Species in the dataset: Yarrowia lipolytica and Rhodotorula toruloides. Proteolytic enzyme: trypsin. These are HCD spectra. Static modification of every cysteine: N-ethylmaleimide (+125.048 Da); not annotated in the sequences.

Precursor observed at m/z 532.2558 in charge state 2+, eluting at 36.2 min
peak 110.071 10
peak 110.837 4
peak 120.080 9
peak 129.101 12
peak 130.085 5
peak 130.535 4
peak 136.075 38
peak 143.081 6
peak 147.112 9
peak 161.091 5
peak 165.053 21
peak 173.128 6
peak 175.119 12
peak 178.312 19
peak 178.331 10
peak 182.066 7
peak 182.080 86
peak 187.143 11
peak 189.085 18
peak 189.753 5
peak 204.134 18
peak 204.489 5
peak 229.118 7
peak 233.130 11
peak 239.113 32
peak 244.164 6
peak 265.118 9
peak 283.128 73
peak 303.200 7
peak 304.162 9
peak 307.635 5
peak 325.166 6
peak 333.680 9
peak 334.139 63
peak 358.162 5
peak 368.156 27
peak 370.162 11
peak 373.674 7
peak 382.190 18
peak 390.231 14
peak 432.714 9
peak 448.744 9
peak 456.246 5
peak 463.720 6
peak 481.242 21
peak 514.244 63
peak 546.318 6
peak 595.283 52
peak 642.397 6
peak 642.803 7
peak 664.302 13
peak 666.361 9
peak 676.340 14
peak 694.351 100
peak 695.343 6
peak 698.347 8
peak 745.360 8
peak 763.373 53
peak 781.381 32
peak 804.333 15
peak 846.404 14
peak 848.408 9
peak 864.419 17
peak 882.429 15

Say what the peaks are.
182.080 [y1], 283.128 [y2], 370.162 [y3], 239.113 [b2], 368.156 [b3], 481.242 [b4], 595.283 [b5], 694.351 [b6], 781.381 [b7], 882.429 [b8], 265.118 [y2-H2O], 676.340 [b6-H2O], 763.373 [b7-H2O], 382.190 [b7-H2O++], 864.419 [b8-H2O], 432.714 [b8-H2O++], 161.091 [internal-ST-CO], 189.085 [internal-ST], 456.246 [internal-ELNV], 110.071 [imm(H)], 136.075 [imm(Y)]

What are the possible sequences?
THELNVSTY (prob. 0.99)

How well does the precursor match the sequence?
The mass error is -1.1 ppm, as the calculated m/z is 532.2564.

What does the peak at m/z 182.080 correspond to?
The signal at m/z 182.080 corresponds to y1, namely the last residue (Y), charge 1+.